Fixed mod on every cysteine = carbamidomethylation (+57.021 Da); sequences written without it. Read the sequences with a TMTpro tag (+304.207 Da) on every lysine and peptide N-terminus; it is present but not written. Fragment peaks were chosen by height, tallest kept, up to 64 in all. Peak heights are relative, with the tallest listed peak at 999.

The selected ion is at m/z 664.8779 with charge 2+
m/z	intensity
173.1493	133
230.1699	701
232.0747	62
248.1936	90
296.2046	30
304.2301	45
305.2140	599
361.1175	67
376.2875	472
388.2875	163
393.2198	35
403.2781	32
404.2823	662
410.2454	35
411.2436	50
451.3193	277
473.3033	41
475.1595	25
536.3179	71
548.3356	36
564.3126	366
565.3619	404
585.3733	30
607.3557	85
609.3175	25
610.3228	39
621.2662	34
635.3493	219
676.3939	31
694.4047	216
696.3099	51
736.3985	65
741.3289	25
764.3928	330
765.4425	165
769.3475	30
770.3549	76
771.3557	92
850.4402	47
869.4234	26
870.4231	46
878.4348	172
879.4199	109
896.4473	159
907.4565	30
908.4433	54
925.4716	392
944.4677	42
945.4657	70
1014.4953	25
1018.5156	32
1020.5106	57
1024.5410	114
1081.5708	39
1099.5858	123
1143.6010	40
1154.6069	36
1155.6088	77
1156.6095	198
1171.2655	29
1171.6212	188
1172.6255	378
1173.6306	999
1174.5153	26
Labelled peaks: {"451.3193": "y1", "565.3619": "y3", "694.4047": "y4", "635.3493": "b3", "764.3928": "b4", "878.4348": "b6", "548.3356": "y3-17", "676.3939": "y4-18", "607.3557": "a3", "736.3985": "a4", "850.4402": "a6", "305.2140": "cleaved tag"}
Peptide call: CLGEGGK (confidence 50%)

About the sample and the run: The origin of the sample is Homo sapiens. The proteins were cleaved with trypsin. MS instrument: Orbitrap Exploris 480 | fragmentation: HCD.